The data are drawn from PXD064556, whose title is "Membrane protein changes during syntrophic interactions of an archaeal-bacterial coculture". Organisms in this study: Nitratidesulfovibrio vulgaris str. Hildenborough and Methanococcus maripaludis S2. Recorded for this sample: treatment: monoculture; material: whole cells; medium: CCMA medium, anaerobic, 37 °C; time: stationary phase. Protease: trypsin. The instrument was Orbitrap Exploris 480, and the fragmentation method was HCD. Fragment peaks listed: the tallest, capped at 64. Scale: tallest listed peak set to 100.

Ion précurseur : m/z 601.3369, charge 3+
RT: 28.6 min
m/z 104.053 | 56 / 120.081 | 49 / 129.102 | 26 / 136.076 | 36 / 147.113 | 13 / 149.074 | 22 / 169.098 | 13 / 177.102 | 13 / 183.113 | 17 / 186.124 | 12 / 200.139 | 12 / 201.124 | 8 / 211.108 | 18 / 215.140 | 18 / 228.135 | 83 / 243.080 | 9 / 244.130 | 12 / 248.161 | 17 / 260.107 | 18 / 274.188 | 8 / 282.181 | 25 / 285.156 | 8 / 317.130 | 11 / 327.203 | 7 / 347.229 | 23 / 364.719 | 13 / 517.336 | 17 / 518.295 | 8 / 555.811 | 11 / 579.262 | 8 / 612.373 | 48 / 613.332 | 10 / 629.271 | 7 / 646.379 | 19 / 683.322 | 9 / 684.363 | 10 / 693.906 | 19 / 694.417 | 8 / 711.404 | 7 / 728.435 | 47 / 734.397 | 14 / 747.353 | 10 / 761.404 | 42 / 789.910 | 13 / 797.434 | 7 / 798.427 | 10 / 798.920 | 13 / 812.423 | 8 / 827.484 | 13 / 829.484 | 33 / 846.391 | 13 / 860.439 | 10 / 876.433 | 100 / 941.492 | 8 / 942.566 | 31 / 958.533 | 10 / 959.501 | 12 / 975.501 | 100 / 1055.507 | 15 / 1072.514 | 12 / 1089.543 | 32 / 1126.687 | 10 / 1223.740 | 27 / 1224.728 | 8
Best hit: MQGVYPAIITPLKENK (firm, 99%)
Modified residues: none
Molecular formula: C82H136N20O23S
Calculated mass: 1800.9808 Da
Matched intensity: 37%
From protein: 4-hydroxy-tetrahydrodipicolinate synthase (dapA, Q6LZP8)
Location: 1-16
Neutral mass: 1800.989 Da
Fragment matches: 147.113 y1 | 518.295 y4 | 728.435 y6 | 364.719 y6++ | 829.484 y7 | 942.566 y8 | 1126.687 y10 | 1223.740 y11 | 612.373 y11++ | 693.906 y12++ | 260.107 b2 | 317.130 b3 | 579.262 b5 | 747.353 b7 | 860.439 b8 | 129.102 y1-H2O | 244.130 y2-NH3 | 711.404 y6-NH3 | 243.080 b2-NH3 | 282.181 internal-PAI | 285.156 internal-QGV | 104.053 Imm-M | 136.076 Imm-Y